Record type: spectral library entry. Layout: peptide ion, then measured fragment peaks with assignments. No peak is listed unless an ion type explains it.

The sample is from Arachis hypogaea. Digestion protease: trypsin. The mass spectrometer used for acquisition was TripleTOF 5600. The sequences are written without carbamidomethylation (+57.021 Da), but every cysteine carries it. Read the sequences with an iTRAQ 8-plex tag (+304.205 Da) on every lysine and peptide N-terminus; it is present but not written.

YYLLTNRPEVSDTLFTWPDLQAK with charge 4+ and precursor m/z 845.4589
{975.583, 100} (y6)
{159.091, 78} (Imm-W)
{522.347, 65} (y2)
{1755.922, 45} (b12)
{451.326, 39} (y1)
{213.088, 35} (int PD)
{928.991, 26} (b13++)
{985.528, 21} (b14++)
{2218.191, 21} (b16)
{468.278, 20} (b1)
{2117.154, 19} (b15)
{650.416, 17} (y3)
{1101.090, 16} (b16-NH3++)
{454.229, 16} (int PDLQ)
{976.540, 13} (b14-H2O++)
{326.169, 13} (int PEV)
{631.347, 12} (b2)
{763.500, 11} (y4)
{136.074, 10} (Imm-Y)
{1100.588, 10} (b16-H2O++)
{744.425, 10} (b3)
{1109.573, 9} (b16++)
{857.508, 9} (b4)
Confidence: firm, 99%

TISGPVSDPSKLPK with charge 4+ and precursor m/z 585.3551
{663.396, 100} (b4)
{548.367, 89} (y2)
{406.254, 49} (b1)
{1277.827, 49} (y6)
{645.384, 36} (b4-H2O)
{451.313, 28} (y1)
{519.336, 26} (b2)
{606.373, 22} (b3)
{588.358, 18} (b3-H2O)
{501.325, 13} (b2-H2O)
{599.382, 13} (int PSK-H2O)
{155.081, 11} (int GP)
{661.457, 8} (y3)
{617.392, 8} (int PSK)
{1479.890, 8} (y8)
Confidence: firm, 99%